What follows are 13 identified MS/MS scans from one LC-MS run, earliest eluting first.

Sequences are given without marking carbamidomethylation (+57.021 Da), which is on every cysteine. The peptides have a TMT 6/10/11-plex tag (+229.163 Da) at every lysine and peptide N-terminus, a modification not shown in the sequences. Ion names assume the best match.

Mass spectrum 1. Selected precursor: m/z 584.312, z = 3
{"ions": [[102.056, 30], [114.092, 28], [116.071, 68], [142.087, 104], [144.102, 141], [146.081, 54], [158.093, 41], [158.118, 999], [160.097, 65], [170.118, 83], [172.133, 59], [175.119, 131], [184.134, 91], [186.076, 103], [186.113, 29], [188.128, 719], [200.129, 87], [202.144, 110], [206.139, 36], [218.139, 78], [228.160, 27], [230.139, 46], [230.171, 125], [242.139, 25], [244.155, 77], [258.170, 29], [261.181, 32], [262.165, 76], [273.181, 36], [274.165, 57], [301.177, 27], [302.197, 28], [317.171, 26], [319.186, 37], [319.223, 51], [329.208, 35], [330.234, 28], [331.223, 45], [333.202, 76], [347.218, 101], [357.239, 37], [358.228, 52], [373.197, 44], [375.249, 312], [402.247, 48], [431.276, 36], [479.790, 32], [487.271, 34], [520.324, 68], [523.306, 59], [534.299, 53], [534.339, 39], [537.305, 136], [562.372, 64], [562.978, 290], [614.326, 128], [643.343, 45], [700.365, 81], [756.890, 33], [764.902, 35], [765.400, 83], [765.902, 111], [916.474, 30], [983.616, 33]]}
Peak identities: E immonium = 102.056; y1-NH3 = 158.093; y1 = 175.119; tag ion = 230.171; a1 = 330.234; b1 = 358.228; y3 = 402.247; b4^2+ = 479.790; b2 = 487.271; b5^2+ = 537.305; p-CH4SO^3+ = 562.978; y5-CH4SO = 614.326
Sequences that fit:
- QENKDM(ox)ENLR - probable
Monoisotopic mass: 1749.9085 Da; Matched intensity: 18%

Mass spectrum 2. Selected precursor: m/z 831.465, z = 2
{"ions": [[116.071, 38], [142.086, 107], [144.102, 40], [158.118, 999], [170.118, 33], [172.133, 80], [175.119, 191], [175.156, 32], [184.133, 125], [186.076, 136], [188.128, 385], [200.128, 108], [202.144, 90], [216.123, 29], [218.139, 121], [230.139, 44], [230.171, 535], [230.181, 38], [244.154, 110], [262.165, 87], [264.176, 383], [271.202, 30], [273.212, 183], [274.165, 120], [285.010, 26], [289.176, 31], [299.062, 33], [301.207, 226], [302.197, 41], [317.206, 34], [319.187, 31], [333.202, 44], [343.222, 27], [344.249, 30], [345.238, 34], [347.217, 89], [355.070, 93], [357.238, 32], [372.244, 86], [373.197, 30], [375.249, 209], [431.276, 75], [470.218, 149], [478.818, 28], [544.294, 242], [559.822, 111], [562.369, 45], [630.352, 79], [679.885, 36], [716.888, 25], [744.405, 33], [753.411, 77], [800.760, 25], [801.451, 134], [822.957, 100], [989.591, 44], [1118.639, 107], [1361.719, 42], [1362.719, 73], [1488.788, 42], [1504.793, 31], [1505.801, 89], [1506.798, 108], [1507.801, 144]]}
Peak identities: y1 = 175.119; tag ion = 230.171; a1 = 273.212; b1 = 301.207; a2 = 344.249; b2 = 372.244; b4 = 544.294; y8^2+ = 559.822; b9^2+ = 630.352; b10^2+ = 679.885; b11^2+ = 744.405; p-NH3^2+ = 822.957; y7 = 989.591; y8 = 1118.639; y11 = 1361.719
Sequences that fit:
- AAGDETGAKVER - confident
Monoisotopic mass: 1660.9150 Da; Matched intensity: 29%

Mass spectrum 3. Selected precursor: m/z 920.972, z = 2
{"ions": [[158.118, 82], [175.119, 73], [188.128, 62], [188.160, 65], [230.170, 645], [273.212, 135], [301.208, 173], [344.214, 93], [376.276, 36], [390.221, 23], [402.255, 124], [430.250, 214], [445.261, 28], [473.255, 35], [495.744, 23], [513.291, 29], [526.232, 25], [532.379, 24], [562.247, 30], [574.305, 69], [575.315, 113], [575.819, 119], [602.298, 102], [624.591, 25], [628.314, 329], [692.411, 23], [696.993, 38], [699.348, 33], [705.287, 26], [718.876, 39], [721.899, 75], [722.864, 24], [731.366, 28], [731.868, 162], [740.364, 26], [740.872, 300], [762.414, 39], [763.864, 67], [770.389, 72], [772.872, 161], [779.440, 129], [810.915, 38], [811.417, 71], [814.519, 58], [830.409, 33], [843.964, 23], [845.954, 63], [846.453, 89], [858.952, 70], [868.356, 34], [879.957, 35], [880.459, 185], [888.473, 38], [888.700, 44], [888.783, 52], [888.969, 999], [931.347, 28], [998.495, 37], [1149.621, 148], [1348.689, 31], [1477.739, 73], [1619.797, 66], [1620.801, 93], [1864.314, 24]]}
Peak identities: y1 = 175.119; tag ion = 230.170; a1 = 273.212; b1 = 301.208; a2 = 402.255; b2 = 430.250; b3-CH4SO = 513.291; y2 = 532.379; y8^2+ = 575.315; y8^2+ M+1 = 575.819; b4-CH4SO = 628.314; y3 = 692.411; b5-CH4SO = 699.348; y4-NH3 = 762.414; b6-CH4SO = 770.389; y4 = 779.440; p-CH4SO^2+ = 888.969; b8-CH4SO = 998.495; y8 = 1149.621
Sequences that fit:
- AEM(ox)DAAVESCKR - confident
Monoisotopic mass: 1839.9225 Da; Matched intensity: 55%

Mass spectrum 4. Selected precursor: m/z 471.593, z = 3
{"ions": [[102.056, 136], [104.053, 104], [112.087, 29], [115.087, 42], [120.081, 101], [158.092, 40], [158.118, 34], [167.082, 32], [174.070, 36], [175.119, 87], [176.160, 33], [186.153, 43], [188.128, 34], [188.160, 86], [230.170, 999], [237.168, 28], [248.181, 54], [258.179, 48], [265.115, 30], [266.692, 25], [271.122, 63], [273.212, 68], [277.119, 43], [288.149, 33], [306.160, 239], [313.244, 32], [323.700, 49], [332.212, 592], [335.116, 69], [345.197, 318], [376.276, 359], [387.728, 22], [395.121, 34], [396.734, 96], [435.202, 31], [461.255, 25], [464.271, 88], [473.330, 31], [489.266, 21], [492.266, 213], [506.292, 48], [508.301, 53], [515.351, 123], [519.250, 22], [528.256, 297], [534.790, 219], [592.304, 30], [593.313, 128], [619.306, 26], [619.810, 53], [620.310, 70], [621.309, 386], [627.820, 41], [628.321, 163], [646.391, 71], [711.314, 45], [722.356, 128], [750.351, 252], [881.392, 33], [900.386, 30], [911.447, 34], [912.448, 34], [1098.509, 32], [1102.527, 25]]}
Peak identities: E immonium = 102.056; M immonium = 104.053; R-NH3 immonium = 112.087; F immonium = 120.081; tag ion = 230.170; y2-NH3^2+ = 258.179; y2^2+ = 266.692; int. FE = 277.119; int. MR = 288.149; y3-NH3^2+ = 323.700; y3^2+ = 332.212; b1 = 345.197; y1 = 376.276; y4-H2O^2+ = 387.728; y4^2+ = 396.734; y5^2+ = 461.255; a2 = 464.271; b2 = 492.266; y2-NH3 = 515.351; b6^2+ = 519.250; y6^2+ = 534.790; a3 = 593.313; b3 = 621.309; y3-NH3 = 646.391; a4 = 722.356; b4 = 750.351; b5 = 881.392
Sequences that fit:
- DFEEMRK - confident
Monoisotopic mass: 1411.7535 Da; Matched intensity: 68%

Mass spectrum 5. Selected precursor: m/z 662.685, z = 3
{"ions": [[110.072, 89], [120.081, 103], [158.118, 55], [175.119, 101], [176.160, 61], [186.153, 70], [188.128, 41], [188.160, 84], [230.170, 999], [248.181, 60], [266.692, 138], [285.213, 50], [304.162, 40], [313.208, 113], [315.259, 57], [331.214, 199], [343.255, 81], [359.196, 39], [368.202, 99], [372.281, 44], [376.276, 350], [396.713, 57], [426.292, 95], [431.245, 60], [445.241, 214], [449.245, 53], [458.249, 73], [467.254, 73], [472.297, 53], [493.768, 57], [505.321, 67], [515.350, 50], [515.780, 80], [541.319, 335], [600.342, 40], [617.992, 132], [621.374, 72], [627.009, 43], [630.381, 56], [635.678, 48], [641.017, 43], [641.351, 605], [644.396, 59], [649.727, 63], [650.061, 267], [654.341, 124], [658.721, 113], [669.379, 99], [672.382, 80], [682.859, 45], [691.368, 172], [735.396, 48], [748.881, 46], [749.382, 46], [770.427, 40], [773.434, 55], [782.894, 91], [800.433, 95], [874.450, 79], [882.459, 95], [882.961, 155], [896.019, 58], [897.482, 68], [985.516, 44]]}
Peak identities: F immonium = 120.081; tag ion = 230.170; y2^2+ = 266.692; y3^2+ = 331.214; y1 = 376.276; b2-CH4SO = 426.292; y2-NH3 = 515.350; b3-CH4SO = 541.319; p-CH4SO^3+ = 641.351; y3-NH3 = 644.396; b4-CH4SO = 669.379; y9-NH3^2+ = 682.859; y9^2+ = 691.368; y10^2+ = 748.881; y10^2+ M+1 = 749.382; b5-CH4SO = 770.427; y4-NH3 = 773.434; b7-CH4SO = 985.516
Sequences that fit:
- M(ox)LDQTTNFEERK - probable
Monoisotopic mass: 1985.0294 Da; Matched intensity: 49%

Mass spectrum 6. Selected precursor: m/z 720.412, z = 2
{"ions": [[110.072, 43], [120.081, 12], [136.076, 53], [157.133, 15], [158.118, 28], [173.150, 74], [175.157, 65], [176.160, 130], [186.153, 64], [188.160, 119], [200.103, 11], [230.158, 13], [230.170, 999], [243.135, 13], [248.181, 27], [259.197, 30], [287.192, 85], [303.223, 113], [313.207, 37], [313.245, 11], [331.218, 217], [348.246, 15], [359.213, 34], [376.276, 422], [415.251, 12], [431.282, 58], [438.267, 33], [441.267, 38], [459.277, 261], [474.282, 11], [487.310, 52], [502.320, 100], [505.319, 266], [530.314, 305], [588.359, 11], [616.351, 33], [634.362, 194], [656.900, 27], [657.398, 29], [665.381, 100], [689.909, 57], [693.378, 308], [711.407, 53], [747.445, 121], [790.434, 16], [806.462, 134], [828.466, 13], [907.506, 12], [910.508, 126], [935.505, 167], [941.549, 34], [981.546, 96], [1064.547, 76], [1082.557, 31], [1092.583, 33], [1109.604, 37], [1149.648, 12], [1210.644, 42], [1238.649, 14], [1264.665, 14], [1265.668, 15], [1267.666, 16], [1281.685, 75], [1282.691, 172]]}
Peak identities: Y immonium = 136.076; int. QA = 200.103; tag ion = 230.170; int. LE = 243.135; a1 = 303.223; b1 = 331.218; y1 = 376.276; a2 = 431.282; b2-H2O = 441.267; b2 = 459.277; y2-H2O = 487.310; a3 = 502.320; y2 = 505.319; b3 = 530.314; y3-H2O = 616.351; y3 = 634.362; a4 = 665.381; b4 = 693.378; p-H2O^2+ = 711.407; y4 = 747.445; b5 = 806.462; a6 = 907.506; y5 = 910.508; b6 = 935.505; y6 = 981.546; b7 = 1064.547; y7-NH3 = 1092.583; y7 = 1109.604
Sequences that fit:
- TQAYLEEK - confident
Monoisotopic mass: 1438.8073 Da; Matched intensity: 75%

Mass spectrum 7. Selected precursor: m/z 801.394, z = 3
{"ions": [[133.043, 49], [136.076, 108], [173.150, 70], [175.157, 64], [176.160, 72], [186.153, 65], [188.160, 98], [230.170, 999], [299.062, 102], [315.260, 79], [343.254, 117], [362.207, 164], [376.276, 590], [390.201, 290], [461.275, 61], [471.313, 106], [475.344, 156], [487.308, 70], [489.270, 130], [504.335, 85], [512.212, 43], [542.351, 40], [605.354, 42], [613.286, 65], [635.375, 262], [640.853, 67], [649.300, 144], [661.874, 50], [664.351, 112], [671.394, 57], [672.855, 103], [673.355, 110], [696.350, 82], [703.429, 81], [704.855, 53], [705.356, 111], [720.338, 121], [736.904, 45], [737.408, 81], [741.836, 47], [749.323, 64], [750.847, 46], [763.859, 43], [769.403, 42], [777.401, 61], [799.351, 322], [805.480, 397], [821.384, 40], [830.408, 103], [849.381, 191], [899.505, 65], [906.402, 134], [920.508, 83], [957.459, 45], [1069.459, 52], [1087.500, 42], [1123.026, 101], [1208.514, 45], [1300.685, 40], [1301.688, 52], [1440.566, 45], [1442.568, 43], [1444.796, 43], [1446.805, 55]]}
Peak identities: C(cam) immonium = 133.043; Y immonium = 136.076; tag ion = 230.170; a1 = 362.207; y1 = 376.276; b1 = 390.201; a2 = 461.275; y2 = 475.344; b2 = 489.270; b8^2+ = 613.286; y3 = 635.375; b3 = 649.300; b4 = 720.338; b10^2+ = 741.836; y11^2+ = 777.401; b11^2+ = 799.351; y5 = 805.480; a5 = 821.384; b5 = 849.381; b6 = 906.402; y6 = 920.508; y14^2+ = 957.459; b7 = 1069.459
Sequences that fit:
- CVCAEGYRQEDGICVK - confident
Monoisotopic mass: 2401.1594 Da; Matched intensity: 61%

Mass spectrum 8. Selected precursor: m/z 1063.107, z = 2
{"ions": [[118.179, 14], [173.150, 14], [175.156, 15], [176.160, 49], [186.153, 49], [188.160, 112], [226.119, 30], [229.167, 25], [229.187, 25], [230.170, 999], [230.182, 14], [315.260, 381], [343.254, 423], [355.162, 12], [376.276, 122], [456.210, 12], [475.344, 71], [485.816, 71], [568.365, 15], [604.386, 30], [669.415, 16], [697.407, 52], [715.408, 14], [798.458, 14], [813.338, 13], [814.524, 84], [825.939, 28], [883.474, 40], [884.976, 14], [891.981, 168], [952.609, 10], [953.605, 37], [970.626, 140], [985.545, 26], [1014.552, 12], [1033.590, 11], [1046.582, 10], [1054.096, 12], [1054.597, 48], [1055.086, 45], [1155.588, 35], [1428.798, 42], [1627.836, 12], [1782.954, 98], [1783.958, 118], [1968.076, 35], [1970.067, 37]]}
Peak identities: int. PQ = 226.119; tag ion = 230.170; a1 = 315.260; b1 = 343.254; int. PQE = 355.162; y1 = 376.276; int. PQET = 456.210; y2 = 475.344; b3 = 568.365; y3 = 604.386; a4 = 669.415; b4 = 697.407; b5 = 798.458; y5 = 814.524; b13^2+ = 825.939; y14-NH3^2+ = 883.474; y14^2+ = 891.981; y6-H2O = 952.609; y6-NH3 = 953.605; y6 = 970.626; p-H2O^2+ = 1054.096; p-NH3^2+ = 1054.597; b9 = 1155.588; y11 = 1428.798; y14 = 1782.954; y14 M+1 = 1783.958
Sequences that fit:
- LPQETAGNDRPIEVK - confident
Monoisotopic mass: 2124.1945 Da; Matched intensity: 83%

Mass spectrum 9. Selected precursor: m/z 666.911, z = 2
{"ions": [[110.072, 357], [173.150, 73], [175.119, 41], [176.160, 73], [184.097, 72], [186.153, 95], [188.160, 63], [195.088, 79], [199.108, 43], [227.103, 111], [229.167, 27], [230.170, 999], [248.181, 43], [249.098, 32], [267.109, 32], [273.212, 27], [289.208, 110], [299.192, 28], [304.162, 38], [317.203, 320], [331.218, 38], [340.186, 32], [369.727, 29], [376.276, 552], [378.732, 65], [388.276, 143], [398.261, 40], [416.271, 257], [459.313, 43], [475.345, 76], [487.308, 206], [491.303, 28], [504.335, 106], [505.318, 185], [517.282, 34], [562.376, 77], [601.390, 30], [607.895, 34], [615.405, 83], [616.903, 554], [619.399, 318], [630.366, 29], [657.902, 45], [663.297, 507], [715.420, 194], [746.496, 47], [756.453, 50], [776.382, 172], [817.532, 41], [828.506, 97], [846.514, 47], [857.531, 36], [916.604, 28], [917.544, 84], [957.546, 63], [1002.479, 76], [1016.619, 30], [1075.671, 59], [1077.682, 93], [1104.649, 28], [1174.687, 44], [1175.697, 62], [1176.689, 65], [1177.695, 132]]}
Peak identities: tag ion = 230.170; a1 = 289.208; b1 = 317.203; y1 = 376.276; a2 = 388.276; b2-H2O = 398.261; b2 = 416.271; a3 = 459.313; b3 = 487.308; y2 = 505.318; p-H2O^2+ = 657.902; y4-H2O = 715.420; b6 = 828.506; y5 = 846.514; y6 = 917.544; b7 = 957.546; y7 = 1016.619
Sequences that fit:
- SVALLDEK - probable
Monoisotopic mass: 1331.8066 Da; Matched intensity: 45%
Probable second peptide in the scan: TCGDIPELEHGSVK, 3+, precursor 667.36. Ions: y2 = 475.345; y3 = 562.376; y4 = 619.399; b4 = 663.297; y5 = 756.453; b5 = 776.382; b7 = 1002.479

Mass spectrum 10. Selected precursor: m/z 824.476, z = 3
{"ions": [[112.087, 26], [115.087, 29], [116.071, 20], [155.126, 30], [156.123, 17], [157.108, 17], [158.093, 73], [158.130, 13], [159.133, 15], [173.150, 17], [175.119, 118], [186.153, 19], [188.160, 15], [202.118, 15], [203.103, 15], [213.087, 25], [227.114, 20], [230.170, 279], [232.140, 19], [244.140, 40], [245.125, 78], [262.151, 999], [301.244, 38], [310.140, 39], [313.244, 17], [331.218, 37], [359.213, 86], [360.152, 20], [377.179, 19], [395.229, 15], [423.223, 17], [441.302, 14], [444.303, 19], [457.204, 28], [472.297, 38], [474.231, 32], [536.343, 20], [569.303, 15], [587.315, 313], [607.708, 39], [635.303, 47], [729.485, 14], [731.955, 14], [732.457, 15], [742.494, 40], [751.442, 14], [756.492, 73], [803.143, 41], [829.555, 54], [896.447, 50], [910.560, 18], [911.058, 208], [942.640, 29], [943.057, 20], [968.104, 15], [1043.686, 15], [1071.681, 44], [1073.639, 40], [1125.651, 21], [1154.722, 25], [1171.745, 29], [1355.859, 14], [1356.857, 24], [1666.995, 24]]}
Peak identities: R-NH3 immonium = 112.087; y1-H2O = 157.108; y1-NH3 = 158.093; y1 = 175.119; int. PD = 213.087; tag ion = 230.170; y2-H2O = 244.140; y2-NH3 = 245.125; y2 = 262.151; int. PPD = 310.140; a1 = 331.218; b1 = 359.213; y3-NH3 = 360.152; y3 = 377.179; int. PPDI = 423.223; a2 = 444.303; y4-NH3 = 457.204; b2 = 472.297; y4 = 474.231; b5^2+ = 536.343; y5-H2O = 569.303; y5 = 587.315; int. PPDIPD = 635.303; p-CH4SO^3+ = 803.143; b3 = 829.555; y8 = 896.447; b4 = 942.640; b10^2+ = 943.057; a5 = 1043.686; b5 = 1071.681; b6-CH4SO = 1154.722
Sequences that fit:
- EIKLEM(ox)KPPDIPDSR - confident
Monoisotopic mass: 2470.4074 Da; Matched intensity: 74%

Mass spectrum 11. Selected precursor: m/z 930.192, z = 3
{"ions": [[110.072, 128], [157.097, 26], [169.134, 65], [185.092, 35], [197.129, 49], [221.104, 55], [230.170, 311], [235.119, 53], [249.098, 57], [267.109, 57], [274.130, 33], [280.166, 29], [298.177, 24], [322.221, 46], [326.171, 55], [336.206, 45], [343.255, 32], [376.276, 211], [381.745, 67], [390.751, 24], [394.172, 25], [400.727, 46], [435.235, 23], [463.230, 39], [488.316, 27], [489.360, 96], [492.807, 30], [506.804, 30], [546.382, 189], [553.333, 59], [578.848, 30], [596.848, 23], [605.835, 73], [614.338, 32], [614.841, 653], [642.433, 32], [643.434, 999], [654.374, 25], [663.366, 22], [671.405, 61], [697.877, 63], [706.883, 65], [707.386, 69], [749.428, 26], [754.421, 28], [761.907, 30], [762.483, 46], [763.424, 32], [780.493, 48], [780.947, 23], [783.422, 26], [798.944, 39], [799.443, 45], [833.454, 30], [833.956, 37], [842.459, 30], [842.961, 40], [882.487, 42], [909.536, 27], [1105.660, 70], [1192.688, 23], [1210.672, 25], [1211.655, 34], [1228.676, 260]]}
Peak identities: H immonium = 110.072; int. PS-CO = 157.097; int. PV-CO = 169.134; int. PS = 185.092; int. PV = 197.129; tag ion = 230.170; int. HP = 235.119; int. EH-H2O = 249.098; int. EH = 267.109; int. PSL-H2O = 280.166; int. PSL = 298.177; y4^2+ = 322.221; int. PVE = 326.171; b4^2+ = 336.206; b1 = 343.255; y1 = 376.276; y5^2+ = 390.751; b5^2+ = 400.727; int. PVEH = 463.230; y2 = 489.360; b7^2+ = 506.804; y3 = 546.382; y8^2+ = 553.333; y9^2+ = 596.848; b9-H2O^2+ = 605.835; b9^2+ = 614.841; y4 = 643.434; b4-NH3 = 654.374; b10^2+ = 663.366; b4 = 671.405; b11-H2O^2+ = 697.877; b11^2+ = 706.883; b11^2+ M+1 = 707.386; b12-H2O^2+ = 754.421; b12^2+ = 763.424; y5 = 780.493; y13^2+ = 780.947; b5-NH3 = 783.422; b13^2+ = 798.944; b13^2+ M+1 = 799.443; b14-H2O^2+ = 833.454; b14-H2O^2+ M+1 = 833.956; b14^2+ = 842.459; b14^2+ M+1 = 842.961; b6-NH3 = 882.487; y6 = 909.536; y8 = 1105.660; y9 = 1192.688; b9-H2O = 1210.672; b9-NH3 = 1211.655; b9 = 1228.676
Sequences that fit:
- LGRDEVLTDPSLASPVEHPGLK - confident
Monoisotopic mass: 2787.5536 Da; Matched intensity: 91%

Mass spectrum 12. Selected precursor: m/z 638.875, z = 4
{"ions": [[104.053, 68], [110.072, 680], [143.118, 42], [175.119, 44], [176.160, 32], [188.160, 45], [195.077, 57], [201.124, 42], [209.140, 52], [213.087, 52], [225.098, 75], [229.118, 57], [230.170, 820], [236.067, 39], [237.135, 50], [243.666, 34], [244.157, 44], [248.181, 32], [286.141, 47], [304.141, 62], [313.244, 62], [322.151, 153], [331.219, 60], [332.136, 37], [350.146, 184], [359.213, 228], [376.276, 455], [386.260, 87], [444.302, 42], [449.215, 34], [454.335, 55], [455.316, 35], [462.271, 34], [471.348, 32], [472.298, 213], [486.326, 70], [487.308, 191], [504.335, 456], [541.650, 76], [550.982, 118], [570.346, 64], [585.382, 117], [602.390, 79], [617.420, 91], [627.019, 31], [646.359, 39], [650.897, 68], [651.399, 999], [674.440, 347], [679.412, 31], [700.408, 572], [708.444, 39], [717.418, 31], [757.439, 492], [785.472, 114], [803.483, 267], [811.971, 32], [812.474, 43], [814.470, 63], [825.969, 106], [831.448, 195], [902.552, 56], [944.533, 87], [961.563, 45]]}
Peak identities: M immonium = 104.053; H immonium = 110.072; int. ID-CO = 201.124; int. HV-CO = 209.140; int. PD = 213.087; int. ID = 229.118; tag ion = 230.170; int. HV = 237.135; y2-NH3^2+ = 244.157; int. VEG = 286.141; a1 = 331.219; int. PDH = 350.146; b1 = 359.213; y1 = 376.276; a2 = 444.302; int. PDHV = 449.215; int. KP = 455.316; int. IK = 471.348; b2 = 472.298; y2-H2O = 486.326; y2-NH3 = 487.308; y2 = 504.335; b10^3+ = 550.982; int. KPD = 570.346; b3 = 585.382; int. MIK = 602.390; y3 = 617.420; b12^3+ = 627.019; b7^2+ = 651.399; y4 = 674.440; b4 = 700.408; int. DMIK = 717.418; b9^2+ = 757.439; y5-H2O = 785.472; y5 = 803.483; b10^2+ = 825.969; b5 = 831.448; y6 = 902.552; b6 = 944.533
Sequences that fit:
- EIIDMIKPDHVEGIQK - confident
Monoisotopic mass: 2551.4652 Da; Matched intensity: 85%

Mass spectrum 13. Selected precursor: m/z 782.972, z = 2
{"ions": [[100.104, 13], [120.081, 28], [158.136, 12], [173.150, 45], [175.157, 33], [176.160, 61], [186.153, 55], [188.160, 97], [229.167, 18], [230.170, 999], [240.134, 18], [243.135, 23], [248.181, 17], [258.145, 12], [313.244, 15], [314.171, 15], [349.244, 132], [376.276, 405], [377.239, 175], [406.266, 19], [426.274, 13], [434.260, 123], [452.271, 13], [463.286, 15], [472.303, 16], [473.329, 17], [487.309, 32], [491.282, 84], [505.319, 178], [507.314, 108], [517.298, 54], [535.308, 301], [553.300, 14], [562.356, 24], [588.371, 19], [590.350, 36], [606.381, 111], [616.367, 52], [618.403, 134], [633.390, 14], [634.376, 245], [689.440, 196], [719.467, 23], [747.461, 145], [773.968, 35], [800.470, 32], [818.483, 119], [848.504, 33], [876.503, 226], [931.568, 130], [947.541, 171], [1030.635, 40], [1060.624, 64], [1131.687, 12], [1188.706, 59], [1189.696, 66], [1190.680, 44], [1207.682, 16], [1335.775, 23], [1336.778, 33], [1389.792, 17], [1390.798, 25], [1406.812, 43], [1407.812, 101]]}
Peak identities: F immonium = 120.081; tag ion = 230.170; int. GTV-H2O = 240.134; int. LE = 243.135; int. GTV = 258.145; int. LEA = 314.171; a1 = 349.244; y1 = 376.276; b1 = 377.239; a2 = 406.266; b2 = 434.260; y2-H2O = 487.309; y2 = 505.319; a3 = 507.314; b3-H2O = 517.298; b3 = 535.308; a4 = 606.381; b4-H2O = 616.367; y3 = 618.403; b4 = 634.376; y4 = 689.440; a5 = 719.467; b5 = 747.461; p-H2O^2+ = 773.968; y5-H2O = 800.470; y5 = 818.483; a6 = 848.504; b6 = 876.503; y6 = 931.568; b7 = 947.541; y7 = 1030.635; b8 = 1060.624; y8 = 1131.687; y9 = 1188.706
Sequences that fit:
- FGTVLEALEK - confident
Monoisotopic mass: 1563.9278 Da; Matched intensity: 82%

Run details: The sample is from Mus musculus. The proteins underwent trypsin digestion. Which instrument and fragmentation? Q Exactive and HCD.